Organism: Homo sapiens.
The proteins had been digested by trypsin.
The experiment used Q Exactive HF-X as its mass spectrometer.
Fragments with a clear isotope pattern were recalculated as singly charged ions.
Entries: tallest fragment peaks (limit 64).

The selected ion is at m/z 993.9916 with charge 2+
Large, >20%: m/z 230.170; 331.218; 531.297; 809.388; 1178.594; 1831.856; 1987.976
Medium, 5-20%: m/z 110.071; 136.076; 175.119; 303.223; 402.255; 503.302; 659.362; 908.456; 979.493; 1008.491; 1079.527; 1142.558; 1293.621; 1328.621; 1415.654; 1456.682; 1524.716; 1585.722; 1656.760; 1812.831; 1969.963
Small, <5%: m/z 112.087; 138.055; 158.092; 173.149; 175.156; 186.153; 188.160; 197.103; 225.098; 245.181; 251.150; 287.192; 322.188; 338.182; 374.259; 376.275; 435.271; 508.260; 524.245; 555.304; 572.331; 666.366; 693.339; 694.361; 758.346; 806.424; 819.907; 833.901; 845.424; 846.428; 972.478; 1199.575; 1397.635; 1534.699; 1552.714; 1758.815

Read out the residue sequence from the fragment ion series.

Taking the precursor at m/z 993.9916 with its charge of 2+, we get a neutral mass of 1985.969 Da.

y series (read from the C-terminus; start 19.018, water plus a proton):
y1 175.119: +156.101 = R
y2 322.188: +147.069 = F
y3 435.271: +113.083 = L/I
y4 572.331: +137.060 = H
y5 659.362: +87.031 = S
y(n) 845.424: +186.062 = a mass that would fit W, or A + D, or E + G
y(n) 1008.491: +163.067 = Y
y(n) 1079.527: +71.036 = A
y(n) 1178.594: +99.067 = V
y(n) 1293.621: +115.027 = D
y(n) 1456.682: +163.061 = Y
y(n) 1585.722: +129.040 = E
y(n) 1656.760: +71.038 = A
Spacing between the final y ion and MH+: 330.22 = T with the terminal +229.16

b ladder (N-terminus first), start = proton (1.007):
b1 331.218: +330.211 = T with the terminal +229.16
b2 402.255: +71.037 = A
b3 531.297: +129.042 = E
b4 694.361: +163.064 = Y
b5 809.388: +115.027 = D
b6 908.456: +99.068 = V
b7 979.493: +71.037 = A
b8 1142.558: +163.065 = Y
b9 1199.575: +57.017 = G
b10 1328.621: +129.046 = E
b11 1415.654: +87.033 = S
b12 1552.714: +137.060 = H
(MH+ - H2O) less the final b ion: 416.25 = a gap, left open

[TMT6plex]-TAEYDVAYGESHLFR is the matched peptide, and its calculated mass is 1985.969 Da. Telling L from I takes more than these masses.

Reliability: very strong, 99%
What each peak is: 809.388 = b5+ | 230.170 = intact tag | 1178.594 = y10+ | 531.297 = b3+ | 331.218 = b1+ | 110.071 = Imm-H | 979.493 = b7+ | 175.119 = y1+ | 659.362 = y5+ | 1079.527 = y9+ | 402.255 = b2+ | 1456.682 = y12+ | 908.456 = b6+ | 1656.760 = y14+ | 303.223 = a1+ | 1415.654 = b11+ | 1293.621 = y11+ | 503.302 = a3+ | 1008.491 = y8+ | 1142.558 = b8+ | 1524.716 = a12+ | 1585.722 = y13+ | 136.076 = Imm-Y | 1328.621 = b10+ | 694.361 = b4+ | 572.331 = y4+ | 1534.699 = b12-H2O+ | 374.259 = a2+ | 1552.714 = b12+ | 322.188 = y2+ | 1397.635 = b11-H2O+ | 845.424 = y7+ | 338.182 = int. SHL | 197.103 = int. SH-CO | 1199.575 = b9+ | 251.150 = int. HL | 158.092 = y1-NH3+ | 555.304 = y4-NH3+ | 225.098 = int. SH | 435.271 = y3+ | 112.087 = Imm-R-NH3 | 666.366 = a4+